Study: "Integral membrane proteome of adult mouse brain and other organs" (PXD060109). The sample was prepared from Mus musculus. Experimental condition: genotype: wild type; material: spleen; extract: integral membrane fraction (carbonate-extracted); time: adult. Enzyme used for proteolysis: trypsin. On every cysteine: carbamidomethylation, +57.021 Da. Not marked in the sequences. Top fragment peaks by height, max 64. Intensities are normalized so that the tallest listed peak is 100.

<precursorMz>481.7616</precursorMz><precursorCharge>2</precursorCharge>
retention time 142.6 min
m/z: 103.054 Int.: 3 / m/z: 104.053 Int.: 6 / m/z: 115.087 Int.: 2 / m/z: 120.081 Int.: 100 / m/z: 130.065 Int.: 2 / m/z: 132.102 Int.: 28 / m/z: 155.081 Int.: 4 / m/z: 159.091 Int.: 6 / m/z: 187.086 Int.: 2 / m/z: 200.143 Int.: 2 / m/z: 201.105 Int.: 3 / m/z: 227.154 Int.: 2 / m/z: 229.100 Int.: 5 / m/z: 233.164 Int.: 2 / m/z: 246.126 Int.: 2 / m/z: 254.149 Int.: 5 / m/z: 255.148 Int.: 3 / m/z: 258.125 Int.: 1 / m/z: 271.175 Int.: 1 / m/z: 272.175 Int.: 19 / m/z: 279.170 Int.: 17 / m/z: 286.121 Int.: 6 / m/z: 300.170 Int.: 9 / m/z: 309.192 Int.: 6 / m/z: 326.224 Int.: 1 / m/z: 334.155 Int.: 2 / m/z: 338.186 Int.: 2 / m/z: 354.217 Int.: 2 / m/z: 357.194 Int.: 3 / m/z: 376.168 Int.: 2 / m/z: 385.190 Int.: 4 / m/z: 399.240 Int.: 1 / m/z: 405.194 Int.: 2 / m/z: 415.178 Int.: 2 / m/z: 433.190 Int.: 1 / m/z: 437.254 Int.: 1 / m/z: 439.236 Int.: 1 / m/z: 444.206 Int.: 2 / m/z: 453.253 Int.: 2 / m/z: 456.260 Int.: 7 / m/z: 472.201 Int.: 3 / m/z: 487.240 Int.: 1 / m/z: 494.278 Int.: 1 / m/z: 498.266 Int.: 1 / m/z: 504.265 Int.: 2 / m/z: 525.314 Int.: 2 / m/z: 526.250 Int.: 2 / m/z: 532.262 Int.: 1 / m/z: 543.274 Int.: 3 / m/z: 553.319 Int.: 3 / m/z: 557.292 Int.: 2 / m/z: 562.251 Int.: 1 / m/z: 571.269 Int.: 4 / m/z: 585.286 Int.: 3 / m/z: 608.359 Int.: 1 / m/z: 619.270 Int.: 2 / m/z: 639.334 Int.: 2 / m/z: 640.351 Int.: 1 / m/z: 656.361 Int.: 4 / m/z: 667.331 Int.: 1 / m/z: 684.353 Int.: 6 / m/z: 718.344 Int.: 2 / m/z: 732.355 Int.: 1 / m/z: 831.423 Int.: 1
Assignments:
ion	m/z
y1	132.102
y2	279.170
b2	300.170
b3	399.240
b4	456.260
b6	684.353
b7	831.423
a2	272.175
a6	656.361
int GP	155.081
int PM-CO	201.105
int PM	229.100
int VGP	254.149
int GPM	286.121
int PMF	376.168
int VGPM	385.190
int GPMF	433.190
immonium M	104.053
immonium F	120.081
immonium W	159.091
Likeliest peptide: WIVGPMFL
Assignment confidence: confident
Molecular formula: C49H71N9O9S
Intensity explained: 72%
Cleavages seen: 5 of 7
Taxon: Mus musculus
Neutral mass: 961.509 Da
Peptide ends: one end was not made by the enzyme
Residues the ladder does not order: W1-I2, P5-M6